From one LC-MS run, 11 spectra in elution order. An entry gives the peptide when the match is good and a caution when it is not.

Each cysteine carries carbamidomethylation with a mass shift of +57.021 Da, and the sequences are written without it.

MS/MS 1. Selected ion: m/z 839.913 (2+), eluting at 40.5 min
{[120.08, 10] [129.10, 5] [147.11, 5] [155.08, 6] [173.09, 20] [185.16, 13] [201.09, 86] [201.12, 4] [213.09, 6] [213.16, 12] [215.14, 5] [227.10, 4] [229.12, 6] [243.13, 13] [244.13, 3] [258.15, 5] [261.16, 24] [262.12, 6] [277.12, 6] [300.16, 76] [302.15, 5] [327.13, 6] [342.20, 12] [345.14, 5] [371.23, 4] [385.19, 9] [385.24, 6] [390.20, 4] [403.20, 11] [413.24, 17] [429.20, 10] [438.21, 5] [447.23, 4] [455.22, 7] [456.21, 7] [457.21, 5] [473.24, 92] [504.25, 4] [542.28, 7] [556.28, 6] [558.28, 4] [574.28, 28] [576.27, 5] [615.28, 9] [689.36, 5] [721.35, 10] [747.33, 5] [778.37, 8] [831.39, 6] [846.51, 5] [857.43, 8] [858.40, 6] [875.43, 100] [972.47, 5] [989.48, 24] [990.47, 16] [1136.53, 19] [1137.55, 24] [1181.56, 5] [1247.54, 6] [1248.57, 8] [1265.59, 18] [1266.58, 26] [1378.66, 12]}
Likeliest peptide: AEVIEFNPGFTPDNK at M+1 0.99
Modifications: none; Share of listed intensity explained: 76%; Source protein: Electron transfer flavoprotein FAD-binding domain protein (etfA, B0M9M9); Location: 191-205; Organism: Anaerostipes caccae
Peak assignments:
{[120.08, 10] [immonium F] [129.10, 5] [y_1-H2O+] [147.11, 5] [y_1+] [155.08, 6] [int. PG] [173.09, 20] [a_2+] [185.16, 13] [int. VI-CO] [201.09, 86] [b_2+] [201.12, 4] [int. EV-CO] [213.09, 6] [int. PD] [213.16, 12] [int. VI] [215.14, 5] [int. IE-CO] [227.10, 4] [?] [229.12, 6] [int. EV] [243.13, 13] [int. IE] [244.13, 3] [y_2-NH3+] [258.15, 5] [?] [261.16, 24] [y_2+] [262.12, 6] [int. FN] [277.12, 6] [int. EF] [300.16, 76] [b_3+] [302.15, 5] [int. PGF] [327.13, 6] [int. PDN] [342.20, 12] [int. EVI] [345.14, 5] [?] [371.23, 4] [?] [385.19, 9] [?] [385.24, 6] [?] [390.20, 4] [int. IEF] [403.20, 11] [int. PGFT] [413.24, 17] [b_4+] [429.20, 10] [?] [438.21, 5] [?] [447.23, 4] [?] [455.22, 7] [y_4-H2O+] [456.21, 7] [y_4-NH3+] [457.21, 5] [?] [473.24, 92] [y_4+] [504.25, 4] [?] [542.28, 7] [b_5+] [556.28, 6] [y_5-H2O+] [558.28, 4] [?] [574.28, 28] [y_5+] [576.27, 5] [?] [615.28, 9] [?] [689.36, 5] [b_6+] [721.35, 10] [y_6+] [747.33, 5] [?] [778.37, 8] [y_7+] [831.39, 6] [?] [846.51, 5] [?] [857.43, 8] [?] [858.40, 6] [y_8-NH3+] [875.43, 100] [y_8+] [972.47, 5] [?] [989.48, 24] [?] [990.47, 16] [?] [1136.53, 19] [y_10+] [1137.55, 24] [?] [1181.56, 5] [?] [1247.54, 6] [?] [1248.57, 8] [?] [1265.59, 18] [y_11+] [1266.58, 26] [?] [1378.66, 12] [y_12+]}

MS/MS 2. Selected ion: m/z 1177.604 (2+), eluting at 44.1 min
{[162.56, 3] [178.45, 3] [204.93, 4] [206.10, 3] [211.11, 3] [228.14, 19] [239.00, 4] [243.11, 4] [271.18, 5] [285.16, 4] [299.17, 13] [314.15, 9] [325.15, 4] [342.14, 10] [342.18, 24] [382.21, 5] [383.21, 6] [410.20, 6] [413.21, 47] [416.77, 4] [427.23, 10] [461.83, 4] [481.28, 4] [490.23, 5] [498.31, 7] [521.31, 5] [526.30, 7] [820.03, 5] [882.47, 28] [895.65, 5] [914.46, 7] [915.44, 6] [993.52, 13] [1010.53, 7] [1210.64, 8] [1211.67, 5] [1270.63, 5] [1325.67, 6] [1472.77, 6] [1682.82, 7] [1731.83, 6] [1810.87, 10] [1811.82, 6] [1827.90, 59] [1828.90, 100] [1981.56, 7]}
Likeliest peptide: VQNAIPNSGFDTVQPTYQFVK at M+1 0.90
Modifications: none; Share of listed intensity explained: 76%; Source protein: ribose-phosphate diphosphokinase (prs, B0MG66); Location: 72-92; Organism: Anaerostipes caccae
Peak assignments:
{[162.56, 3] [?] [178.45, 3] [?] [204.93, 4] [?] [206.10, 3] [?] [211.11, 3] [b_2-NH3+] [228.14, 19] [b_2+] [239.00, 4] [?] [243.11, 4] [int. QN] [271.18, 5] [?] [285.16, 4] [?] [299.17, 13] [int. NAI] [314.15, 9] [int. QNA] [325.15, 4] [b_3-NH3+] [342.14, 10] [?] [342.18, 24] [b_3+] [382.21, 5] [?] [383.21, 6] [?] [410.20, 6] [?] [413.21, 47] [b_4+] [416.77, 4] [?] [427.23, 10] [int. QNAI] [461.83, 4] [?] [481.28, 4] [?] [490.23, 5] [int. QPTY] [498.31, 7] [a_5+] [521.31, 5] [y_4+] [526.30, 7] [b_5+] [820.03, 5] [?] [882.47, 28] [y_7+] [895.65, 5] [?] [914.46, 7] [y_16++] [915.44, 6] [?] [993.52, 13] [y_8-NH3+] [1010.53, 7] [y_8+] [1210.64, 8] [y_10+] [1211.67, 5] [?] [1270.63, 5] [?] [1325.67, 6] [y_11+] [1472.77, 6] [?] [1682.82, 7] [?] [1731.83, 6] [?] [1810.87, 10] [y_16-NH3+] [1811.82, 6] [?] [1827.90, 59] [y_16+] [1828.90, 100] [y_16+ iso1] [1981.56, 7] [?]}

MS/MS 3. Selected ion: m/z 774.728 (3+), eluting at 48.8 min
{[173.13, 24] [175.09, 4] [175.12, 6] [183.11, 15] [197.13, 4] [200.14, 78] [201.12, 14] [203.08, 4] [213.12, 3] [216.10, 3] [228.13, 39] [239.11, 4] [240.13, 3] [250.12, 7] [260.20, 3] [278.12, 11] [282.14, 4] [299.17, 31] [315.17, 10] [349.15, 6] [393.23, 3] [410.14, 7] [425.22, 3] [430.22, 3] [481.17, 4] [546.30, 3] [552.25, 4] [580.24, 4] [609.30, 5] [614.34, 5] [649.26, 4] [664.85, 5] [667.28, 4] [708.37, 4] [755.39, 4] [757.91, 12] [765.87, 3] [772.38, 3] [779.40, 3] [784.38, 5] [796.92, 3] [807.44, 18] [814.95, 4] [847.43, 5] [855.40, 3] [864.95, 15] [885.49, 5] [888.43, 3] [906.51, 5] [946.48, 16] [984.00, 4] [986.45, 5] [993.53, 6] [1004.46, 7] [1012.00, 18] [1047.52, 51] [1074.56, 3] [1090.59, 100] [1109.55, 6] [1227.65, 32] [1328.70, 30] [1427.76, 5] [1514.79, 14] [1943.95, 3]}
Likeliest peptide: NIAMYDVSVTHPSVVVSEAFR at M+1 0.99
Modifications: none; Share of listed intensity explained: 80%; Source protein: Metallo-beta-lactamase domain protein (ANACAC_01512, B0MD69); Location: 283-303; Organism: Anaerostipes caccae
Peak assignments:
{[173.13, 24] [int. VT-CO] [175.09, 4] [int. AM-CO] [175.12, 6] [y_1+] [183.11, 15] [int. VT-H2O] [197.13, 4] [?] [200.14, 78] [a_2+] [201.12, 14] [int. VT] [203.08, 4] [int. AM] [213.12, 3] [?] [216.10, 3] [?] [228.13, 39] [b_2+] [239.11, 4] [int. TH] [240.13, 3] [?] [250.12, 7] [?] [260.20, 3] [?] [278.12, 11] [?] [282.14, 4] [b_3-NH3+] [299.17, 31] [b_3+] [315.17, 10] [?] [349.15, 6] [?] [393.23, 3] [y_3+] [410.14, 7] [int. MYD] [425.22, 3] [?] [430.22, 3] [b_4+] [481.17, 4] [int. AMYD] [546.30, 3] [?] [552.25, 4] [?] [580.24, 4] [?] [609.30, 5] [y_5+] [614.34, 5] [y_11++] [649.26, 4] [?] [664.85, 5] [y_12++] [667.28, 4] [?] [708.37, 4] [y_6+] [755.39, 4] [?] [757.91, 12] [y_14++] [765.87, 3] [?] [772.38, 3] [?] [779.40, 3] [?] [784.38, 5] [?] [796.92, 3] [?] [807.44, 18] [y_7+] [814.95, 4] [?] [847.43, 5] [?] [855.40, 3] [?] [864.95, 15] [y_16++] [885.49, 5] [?] [888.43, 3] [?] [906.51, 5] [y_8+] [946.48, 16] [y_17++] [984.00, 4] [?] [986.45, 5] [?] [993.53, 6] [y_9+] [1004.46, 7] [?] [1012.00, 18] [y_18++] [1047.52, 51] [y_19++] [1074.56, 3] [?] [1090.59, 100] [y_10+] [1109.55, 6] [?] [1227.65, 32] [y_11+] [1328.70, 30] [y_12+] [1427.76, 5] [y_13+] [1514.79, 14] [y_14+] [1943.95, 3] [?]}

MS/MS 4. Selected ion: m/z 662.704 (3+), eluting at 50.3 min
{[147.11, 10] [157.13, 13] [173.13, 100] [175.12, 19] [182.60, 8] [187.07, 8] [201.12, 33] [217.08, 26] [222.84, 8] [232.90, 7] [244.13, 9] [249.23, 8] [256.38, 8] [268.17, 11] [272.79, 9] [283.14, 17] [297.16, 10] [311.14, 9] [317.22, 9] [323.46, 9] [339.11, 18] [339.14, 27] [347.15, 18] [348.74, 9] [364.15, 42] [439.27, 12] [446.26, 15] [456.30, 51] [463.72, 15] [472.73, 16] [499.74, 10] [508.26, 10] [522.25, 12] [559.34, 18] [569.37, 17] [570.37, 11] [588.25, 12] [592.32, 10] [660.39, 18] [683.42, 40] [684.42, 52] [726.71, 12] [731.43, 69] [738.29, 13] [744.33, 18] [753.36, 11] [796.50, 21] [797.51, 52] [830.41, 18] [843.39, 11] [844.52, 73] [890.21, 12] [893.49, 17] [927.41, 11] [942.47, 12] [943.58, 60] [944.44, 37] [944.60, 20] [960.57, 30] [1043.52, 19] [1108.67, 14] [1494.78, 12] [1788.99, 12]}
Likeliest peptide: SLGSNN[Deamidated]KQNVVLATIEGLK 0.40; SLGSN[Deamidated]NKQNVVLATIEGLK 0.40; SLGSNNKQ[Deamidated]NVVLATIEGLK 0.15
The doubt is over which residue is modified.
Source protein: Small ribosomal subunit protein uS5 (rpsE, B0MGV4); Location: 130-148; Organism: Anaerostipes caccae
Peak assignments (top candidate):
{[147.11, 10] [y_1+] [157.13, 13] [?] [173.13, 100] [a_2+] [175.12, 19] [?] [182.60, 8] [?] [187.07, 8] [int. EG] [201.12, 33] [b_2+] [217.08, 26] [?] [222.84, 8] [?] [232.90, 7] [?] [244.13, 9] [int. N[Deamidated]K] [249.23, 8] [?] [256.38, 8] [?] [268.17, 11] [?] [272.79, 9] [?] [283.14, 17] [?] [297.16, 10] [?] [311.14, 9] [?] [317.22, 9] [y_3+] [323.46, 9] [?] [339.11, 18] [?] [339.14, 27] [?] [347.15, 18] [?] [348.74, 9] [?] [364.15, 42] [?] [439.27, 12] [?] [446.26, 15] [y_4+] [456.30, 51] [?] [463.72, 15] [b_9-H2O++] [472.73, 16] [b_9++] [499.74, 10] [?] [508.26, 10] [?] [522.25, 12] [b_10++] [559.34, 18] [y_5+] [569.37, 17] [?] [570.37, 11] [?] [588.25, 12] [?] [592.32, 10] [?] [660.39, 18] [y_6+] [683.42, 40] [?] [684.42, 52] [?] [726.71, 12] [?] [731.43, 69] [y_7+] [738.29, 13] [?] [744.33, 18] [?] [753.36, 11] [?] [796.50, 21] [?] [797.51, 52] [?] [830.41, 18] [b_8+] [843.39, 11] [?] [844.52, 73] [y_8+] [890.21, 12] [?] [893.49, 17] [y_17++] [927.41, 11] [b_9-NH3+] [942.47, 12] [?] [943.58, 60] [y_9+] [944.44, 37] [b_9+] [944.60, 20] [?] [960.57, 30] [?] [1043.52, 19] [b_10+] [1108.67, 14] [?] [1494.78, 12] [?] [1788.99, 12] [?]}

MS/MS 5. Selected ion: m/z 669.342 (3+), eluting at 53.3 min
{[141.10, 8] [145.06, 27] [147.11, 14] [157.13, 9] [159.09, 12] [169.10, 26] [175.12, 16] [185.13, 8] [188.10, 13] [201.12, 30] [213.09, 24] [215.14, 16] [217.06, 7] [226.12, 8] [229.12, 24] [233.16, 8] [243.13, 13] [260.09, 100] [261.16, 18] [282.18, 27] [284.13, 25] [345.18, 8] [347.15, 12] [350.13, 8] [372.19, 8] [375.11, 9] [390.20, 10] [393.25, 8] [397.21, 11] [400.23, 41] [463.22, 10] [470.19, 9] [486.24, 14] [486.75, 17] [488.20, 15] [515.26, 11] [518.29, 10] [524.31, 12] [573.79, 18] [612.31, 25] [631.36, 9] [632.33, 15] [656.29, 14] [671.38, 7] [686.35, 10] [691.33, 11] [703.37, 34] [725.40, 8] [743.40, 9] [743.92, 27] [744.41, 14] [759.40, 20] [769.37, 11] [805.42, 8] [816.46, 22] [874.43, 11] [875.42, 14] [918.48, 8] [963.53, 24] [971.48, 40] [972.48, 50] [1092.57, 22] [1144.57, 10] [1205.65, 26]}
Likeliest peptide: IDYALDIEVPDENIIDR at M+3 0.90
Modifications: none; Share of listed intensity explained: 22%; Source protein: Adenylate kinase (adk, B0MGV8); Location: 107-123; Organism: Anaerostipes caccae
Peak assignments:
{[141.10, 8] [?] [145.06, 27] [?] [147.11, 14] [?] [157.13, 9] [?] [159.09, 12] [?] [169.10, 26] [?] [175.12, 16] [y_1+] [185.13, 8] [?] [188.10, 13] [?] [201.12, 30] [a_2+] [213.09, 24] [?] [215.14, 16] [?] [217.06, 7] [?] [226.12, 8] [?] [229.12, 24] [b_2+] [233.16, 8] [?] [243.13, 13] [?] [260.09, 100] [?] [261.16, 18] [?] [282.18, 27] [?] [284.13, 25] [?] [345.18, 8] [?] [347.15, 12] [?] [350.13, 8] [?] [372.19, 8] [?] [375.11, 9] [?] [390.20, 10] [?] [393.25, 8] [?] [397.21, 11] [?] [400.23, 41] [?] [463.22, 10] [b_4+] [470.19, 9] [?] [486.24, 14] [y_8++] [486.75, 17] [y_8++ iso1] [488.20, 15] [?] [515.26, 11] [?] [518.29, 10] [?] [524.31, 12] [?] [573.79, 18] [?] [612.31, 25] [?] [631.36, 9] [?] [632.33, 15] [?] [656.29, 14] [?] [671.38, 7] [?] [686.35, 10] [?] [691.33, 11] [b_6+] [703.37, 34] [?] [725.40, 8] [?] [743.40, 9] [?] [743.92, 27] [?] [744.41, 14] [?] [759.40, 20] [y_6+] [769.37, 11] [?] [805.42, 8] [?] [816.46, 22] [?] [874.43, 11] [y_7+] [875.42, 14] [?] [918.48, 8] [?] [963.53, 24] [?] [971.48, 40] [y_8+] [972.48, 50] [y_8+ iso1] [1092.57, 22] [?] [1144.57, 10] [?] [1205.65, 26] [?]}

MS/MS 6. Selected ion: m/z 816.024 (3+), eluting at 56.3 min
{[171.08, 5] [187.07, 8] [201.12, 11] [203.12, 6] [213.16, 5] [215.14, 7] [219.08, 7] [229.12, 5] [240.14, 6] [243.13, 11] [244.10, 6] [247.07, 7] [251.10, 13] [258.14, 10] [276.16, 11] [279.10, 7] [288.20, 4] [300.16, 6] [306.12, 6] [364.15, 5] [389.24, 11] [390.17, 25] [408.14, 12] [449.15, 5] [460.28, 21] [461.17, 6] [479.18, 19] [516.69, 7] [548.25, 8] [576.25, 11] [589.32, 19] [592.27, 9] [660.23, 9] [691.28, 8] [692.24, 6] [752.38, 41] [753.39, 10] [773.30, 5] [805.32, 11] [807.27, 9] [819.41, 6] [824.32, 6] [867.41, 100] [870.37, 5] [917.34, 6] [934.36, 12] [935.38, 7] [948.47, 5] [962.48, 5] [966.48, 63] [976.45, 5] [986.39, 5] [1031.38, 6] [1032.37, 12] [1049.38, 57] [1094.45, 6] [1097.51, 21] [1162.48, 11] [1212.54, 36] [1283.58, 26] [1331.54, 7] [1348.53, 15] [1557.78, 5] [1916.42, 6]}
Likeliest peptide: IEM[Oxidation]WDNEDLADMVDYEALEK at M+1 0.98
Modifications: oxidation on M3; Share of listed intensity explained: 81%; Source protein: Pyruvate:ferredoxin oxidoreductase (nifJ, B0MBA7); Location: 183-202; Organism: Anaerostipes caccae
Peak assignments:
{[171.08, 5] [?] [187.07, 8] [int. AD] [201.12, 11] [int. DL-CO] [203.12, 6] [?] [213.16, 5] [?] [215.14, 7] [a_2+] [219.08, 7] [int. DM-CO] [229.12, 5] [int. DL] [240.14, 6] [?] [243.13, 11] [b_2+] [244.10, 6] [?] [247.07, 7] [int. DM] [251.10, 13] [int. DY-CO] [258.14, 10] [y_2-H2O+] [276.16, 11] [y_2+] [279.10, 7] [int. DY] [288.20, 4] [?] [300.16, 6] [int. DLA] [306.12, 6] [?] [364.15, 5] [int. YEA] [389.24, 11] [y_3+] [390.17, 25] [b_3+] [408.14, 12] [int. DYE] [449.15, 5] [int. M[Oxidation]WD] [460.28, 21] [y_4+] [461.17, 6] [int. DMVD] [479.18, 19] [int. DYEA] [516.69, 7] [?] [548.25, 8] [a_4+] [576.25, 11] [b_4+] [589.32, 19] [y_5+] [592.27, 9] [?] [660.23, 9] [?] [691.28, 8] [b_5+] [692.24, 6] [?] [752.38, 41] [y_6+] [753.39, 10] [?] [773.30, 5] [?] [805.32, 11] [b_6+] [807.27, 9] [?] [819.41, 6] [?] [824.32, 6] [?] [867.41, 100] [y_7+] [870.37, 5] [?] [917.34, 6] [b_7-NH3+] [934.36, 12] [b_7+] [935.38, 7] [?] [948.47, 5] [y_8-H2O+] [962.48, 5] [?] [966.48, 63] [y_8+] [976.45, 5] [?] [986.39, 5] [?] [1031.38, 6] [b_8-H2O+] [1032.37, 12] [b_8-NH3+] [1049.38, 57] [b_8+] [1094.45, 6] [?] [1097.51, 21] [y_9+] [1162.48, 11] [b_9+] [1212.54, 36] [y_10+] [1283.58, 26] [y_11+] [1331.54, 7] [?] [1348.53, 15] [b_11+] [1557.78, 5] [?] [1916.42, 6] [?]}

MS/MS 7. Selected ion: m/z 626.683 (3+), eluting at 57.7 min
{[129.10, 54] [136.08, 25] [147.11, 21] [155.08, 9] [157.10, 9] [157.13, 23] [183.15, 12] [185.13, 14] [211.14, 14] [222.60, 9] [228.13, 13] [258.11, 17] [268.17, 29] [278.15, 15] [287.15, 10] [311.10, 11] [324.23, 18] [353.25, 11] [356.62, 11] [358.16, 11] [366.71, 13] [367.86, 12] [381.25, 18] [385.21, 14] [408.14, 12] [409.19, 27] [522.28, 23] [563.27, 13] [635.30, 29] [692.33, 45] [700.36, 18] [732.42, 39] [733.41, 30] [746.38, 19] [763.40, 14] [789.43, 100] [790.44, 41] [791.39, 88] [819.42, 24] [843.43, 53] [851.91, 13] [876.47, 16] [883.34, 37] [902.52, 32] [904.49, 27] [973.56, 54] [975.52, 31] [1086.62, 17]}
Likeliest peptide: GVKYDEVIAIGPLIMMK at M+1 0.99
Modifications: none; Share of listed intensity explained: 65%; Source protein: Oxidoreductase NAD-binding domain protein (ANACAC_02626, B0MGB6); Location: 162-178; Organism: Anaerostipes caccae
Peak assignments:
{[129.10, 54] [a_2+] [136.08, 25] [immonium Y] [147.11, 21] [y_1+] [155.08, 9] [int. GP] [157.10, 9] [b_2+] [157.13, 23] [int. IA-CO] [183.15, 12] [int. PL-CO] [185.13, 14] [int. IA] [211.14, 14] [int. PL] [222.60, 9] [?] [228.13, 13] [?] [258.11, 17] [?] [268.17, 29] [b_3-NH3+] [278.15, 15] [y_2+] [287.15, 10] [?] [311.10, 11] [?] [324.23, 18] [int. PLI] [353.25, 11] [?] [356.62, 11] [?] [358.16, 11] [?] [366.71, 13] [y_6++] [367.86, 12] [?] [381.25, 18] [int. IGPL] [385.21, 14] [?] [408.14, 12] [?] [409.19, 27] [y_3+] [522.28, 23] [y_4+] [563.27, 13] [?] [635.30, 29] [?] [692.33, 45] [b_6+] [700.36, 18] [?] [732.42, 39] [y_6+] [733.41, 30] [?] [746.38, 19] [?] [763.40, 14] [a_7+] [789.43, 100] [y_7+] [790.44, 41] [?] [791.39, 88] [b_7+] [819.42, 24] [?] [843.43, 53] [?] [851.91, 13] [?] [876.47, 16] [?] [883.34, 37] [?] [902.52, 32] [y_8+] [904.49, 27] [b_8+] [973.56, 54] [y_9+] [975.52, 31] [b_9+] [1086.62, 17] [y_10+]}

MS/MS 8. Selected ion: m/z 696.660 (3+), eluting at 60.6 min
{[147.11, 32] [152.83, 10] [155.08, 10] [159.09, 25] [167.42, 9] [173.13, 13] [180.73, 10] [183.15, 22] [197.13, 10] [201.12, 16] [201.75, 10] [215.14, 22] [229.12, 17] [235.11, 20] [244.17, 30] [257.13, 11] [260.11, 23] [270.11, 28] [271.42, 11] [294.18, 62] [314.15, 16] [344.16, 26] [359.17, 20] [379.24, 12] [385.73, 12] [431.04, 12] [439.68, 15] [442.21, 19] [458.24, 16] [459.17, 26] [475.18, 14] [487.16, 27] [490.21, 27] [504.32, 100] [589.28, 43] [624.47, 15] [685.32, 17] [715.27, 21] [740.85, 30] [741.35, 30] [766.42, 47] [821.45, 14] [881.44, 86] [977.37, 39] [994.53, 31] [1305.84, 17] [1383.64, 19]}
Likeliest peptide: MGAFTVPGDGCIDFDPIFK at M+1 0.99
Modifications: only the fixed ones; Share of listed intensity explained: 58%; Source protein: Inosose dehydratase (iolE, B0MFL3); Location: 240-258; Organism: Anaerostipes caccae
Peak assignments:
{[147.11, 32] [y_1+] [152.83, 10] [?] [155.08, 10] [int. PG] [159.09, 25] [?] [167.42, 9] [?] [173.13, 13] [int. TV-CO] [180.73, 10] [?] [183.15, 22] [?] [197.13, 10] [int. VP] [201.12, 16] [int. TV] [201.75, 10] [?] [215.14, 22] [?] [229.12, 17] [int. ID] [235.11, 20] [?] [244.17, 30] [?] [257.13, 11] [?] [260.11, 23] [b_3+] [270.11, 28] [int. PGD] [271.42, 11] [?] [294.18, 62] [y_2+] [314.15, 16] [?] [344.16, 26] [?] [359.17, 20] [?] [379.24, 12] [?] [385.73, 12] [?] [431.04, 12] [?] [439.68, 15] [?] [442.21, 19] [?] [458.24, 16] [?] [459.17, 26] [?] [475.18, 14] [int. DFDP] [487.16, 27] [int. PGDGC] [490.21, 27] [b_5-H2O+] [504.32, 100] [y_4+] [589.28, 43] [b_6-H2O+] [624.47, 15] [?] [685.32, 17] [?] [715.27, 21] [?] [740.85, 30] [y_13++] [741.35, 30] [y_13++ iso1] [766.42, 47] [y_6+] [821.45, 14] [?] [881.44, 86] [y_7+] [977.37, 39] [?] [994.53, 31] [y_8+] [1305.84, 17] [?] [1383.64, 19] [y_12+]}

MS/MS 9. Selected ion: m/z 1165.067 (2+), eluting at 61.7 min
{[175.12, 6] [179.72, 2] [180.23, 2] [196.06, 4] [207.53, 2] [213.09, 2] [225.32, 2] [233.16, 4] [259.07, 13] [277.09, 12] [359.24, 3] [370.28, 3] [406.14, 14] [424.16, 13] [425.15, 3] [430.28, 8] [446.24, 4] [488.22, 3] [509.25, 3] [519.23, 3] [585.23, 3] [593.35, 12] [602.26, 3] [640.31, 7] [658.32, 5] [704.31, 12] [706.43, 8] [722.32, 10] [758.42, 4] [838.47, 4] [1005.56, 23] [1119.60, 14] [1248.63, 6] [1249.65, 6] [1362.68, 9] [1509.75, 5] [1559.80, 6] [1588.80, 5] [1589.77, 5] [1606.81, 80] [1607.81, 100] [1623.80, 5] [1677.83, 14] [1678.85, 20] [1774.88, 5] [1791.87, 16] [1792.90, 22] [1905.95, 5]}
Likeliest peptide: EM[Oxidation]FLNAPFNENPAMLYAAIR at M+1 0.99
Modifications: oxidation on M2; Share of listed intensity explained: 83%; Source protein: Glucose-6-phosphate isomerase (pgi, B0MH85); Location: 238-257; Organism: Anaerostipes caccae
Peak assignments:
{[175.12, 6] [y_1+] [179.72, 2] [?] [180.23, 2] [?] [196.06, 4] [?] [207.53, 2] [?] [213.09, 2] [b_2-CH4SO+] [225.32, 2] [?] [233.16, 4] [?] [259.07, 13] [b_2-H2O+] [277.09, 12] [b_2+] [359.24, 3] [y_3+] [370.28, 3] [?] [406.14, 14] [b_3-H2O+] [424.16, 13] [b_3+] [425.15, 3] [?] [430.28, 8] [y_4+] [446.24, 4] [int. FLNA] [488.22, 3] [int. PFNE] [509.25, 3] [?] [519.23, 3] [b_4-H2O+] [585.23, 3] [?] [593.35, 12] [y_5+] [602.26, 3] [int. PFNEN] [640.31, 7] [?] [658.32, 5] [b_6-CH4SO+] [704.31, 12] [b_6-H2O+] [706.43, 8] [y_6+] [722.32, 10] [b_6+] [758.42, 4] [?] [838.47, 4] [?] [1005.56, 23] [y_9+] [1119.60, 14] [y_10+] [1248.63, 6] [y_11+] [1249.65, 6] [?] [1362.68, 9] [y_12+] [1509.75, 5] [y_13+] [1559.80, 6] [?] [1588.80, 5] [y_14-H2O+] [1589.77, 5] [y_14-NH3+] [1606.81, 80] [y_14+] [1607.81, 100] [y_14+ iso1] [1623.80, 5] [?] [1677.83, 14] [y_15+] [1678.85, 20] [y_15+ iso1] [1774.88, 5] [y_16-NH3+] [1791.87, 16] [y_16+] [1792.90, 22] [?] [1905.95, 5] [?]}

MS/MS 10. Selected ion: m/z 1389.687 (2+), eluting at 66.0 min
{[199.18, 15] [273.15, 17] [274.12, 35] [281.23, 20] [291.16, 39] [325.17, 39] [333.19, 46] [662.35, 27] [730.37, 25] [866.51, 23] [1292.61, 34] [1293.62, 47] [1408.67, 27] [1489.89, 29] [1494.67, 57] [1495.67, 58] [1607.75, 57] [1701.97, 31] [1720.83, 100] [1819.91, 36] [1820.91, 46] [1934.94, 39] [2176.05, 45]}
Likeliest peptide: LCLSQGALDVLISDTEERDESIWK at M+1 0.80; LCLSQ[Deamidated]GALDVLISDTEERDESIWK 0.10
A deamidated peptide is hard to tell from a heavier isotope of the unmodified one.
Source protein: Glycolate oxidase, subunit GlcD (ANACAC_01353, B0MCR1); Location: 304-327; Organism: Anaerostipes caccae
Peak assignments (top candidate):
{[199.18, 15] [?] [273.15, 17] [?] [274.12, 35] [b_2+] [281.23, 20] [?] [291.16, 39] [?] [325.17, 39] [?] [333.19, 46] [y_2+] [662.35, 27] [y_5+] [730.37, 25] [?] [866.51, 23] [?] [1292.61, 34] [y_10+] [1293.62, 47] [y_10+ iso1] [1408.67, 27] [?] [1489.89, 29] [?] [1494.67, 57] [y_12+] [1495.67, 58] [y_12+ iso1] [1607.75, 57] [y_13+] [1701.97, 31] [?] [1720.83, 100] [y_14+] [1819.91, 36] [y_15+] [1820.91, 46] [y_15+ iso1] [1934.94, 39] [y_16+] [2176.05, 45] [y_19+]}

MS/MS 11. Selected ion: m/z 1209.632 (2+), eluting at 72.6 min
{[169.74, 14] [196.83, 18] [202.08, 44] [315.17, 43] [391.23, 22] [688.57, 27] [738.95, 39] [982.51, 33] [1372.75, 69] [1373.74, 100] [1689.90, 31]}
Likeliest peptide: SNLINWGM[Oxidation]LPLTIEEGELPFK at M+1 0.85
Modifications: oxidation on M8; Share of listed intensity explained: 47%; Source protein: Aconitase domain protein (ANACAC_01202, B0MCB1); Location: 680-700; Organism: Anaerostipes caccae
Peak assignments:
{[169.74, 14] [?] [196.83, 18] [?] [202.08, 44] [b_2+] [315.17, 43] [b_3+] [391.23, 22] [y_3+] [688.57, 27] [?] [738.95, 39] [?] [982.51, 33] [?] [1372.75, 69] [y_12+] [1373.74, 100] [?] [1689.90, 31] [y_15+]}

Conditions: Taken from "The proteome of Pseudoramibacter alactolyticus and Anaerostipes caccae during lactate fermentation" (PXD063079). The study's record names Anaerostipes caccae and Pseudoramibacter alactolyticus. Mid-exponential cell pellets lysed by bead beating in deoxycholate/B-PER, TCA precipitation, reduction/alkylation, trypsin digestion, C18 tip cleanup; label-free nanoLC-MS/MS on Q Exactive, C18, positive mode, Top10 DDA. The sample: material: cells; time: mid-exponential phase. Proteins were cut into peptides with trypsin. How were the spectra acquired? On Q Exactive, using HCD.